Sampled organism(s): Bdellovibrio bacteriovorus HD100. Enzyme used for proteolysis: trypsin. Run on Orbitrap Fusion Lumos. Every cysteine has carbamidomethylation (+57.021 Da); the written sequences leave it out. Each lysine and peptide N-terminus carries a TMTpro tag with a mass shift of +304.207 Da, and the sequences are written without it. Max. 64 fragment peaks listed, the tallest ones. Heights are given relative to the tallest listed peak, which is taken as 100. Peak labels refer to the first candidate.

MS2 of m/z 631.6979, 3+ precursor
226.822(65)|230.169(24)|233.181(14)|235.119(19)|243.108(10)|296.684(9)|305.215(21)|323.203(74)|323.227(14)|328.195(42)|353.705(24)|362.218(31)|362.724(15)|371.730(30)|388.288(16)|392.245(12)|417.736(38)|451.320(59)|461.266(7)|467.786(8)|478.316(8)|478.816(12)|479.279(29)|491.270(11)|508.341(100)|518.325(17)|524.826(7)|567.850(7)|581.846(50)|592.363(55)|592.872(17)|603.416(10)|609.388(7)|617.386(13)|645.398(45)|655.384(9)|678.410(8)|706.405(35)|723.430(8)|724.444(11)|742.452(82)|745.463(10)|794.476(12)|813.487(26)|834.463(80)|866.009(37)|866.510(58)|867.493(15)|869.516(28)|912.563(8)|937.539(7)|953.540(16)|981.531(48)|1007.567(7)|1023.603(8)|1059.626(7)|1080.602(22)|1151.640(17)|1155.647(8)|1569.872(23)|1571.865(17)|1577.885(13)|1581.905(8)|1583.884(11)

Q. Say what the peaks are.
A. {"451.320": "y1", "508.341": "y2", "645.398": "y3", "323.203": "y3 2+", "742.452": "y4", "371.730": "y4 2+", "813.487": "y5", "912.563": "y6", "1059.626": "y7", "392.245": "b1", "479.279": "b2", "592.363": "b3", "706.405": "b4", "834.463": "b5", "981.531": "b6", "1080.602": "b7", "1151.640": "b8", "724.444": "y4-H2O", "461.266": "b2-H2O", "678.410": "a4", "953.540": "a6", "235.119": "internal PH", "243.108": "internal NQ", "305.215": "whole tag"}

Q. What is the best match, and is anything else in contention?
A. SSLNQFVAPHGK
Probability: 0.99

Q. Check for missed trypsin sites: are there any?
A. No site was missed.

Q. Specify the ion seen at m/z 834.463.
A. m/z 834.463 is assigned as b5, that is, the first 5 residues (SSLNQ), charge 1+.

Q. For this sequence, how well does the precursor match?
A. With a calculated m/z of 631.6995, the error comes to -2.5 ppm.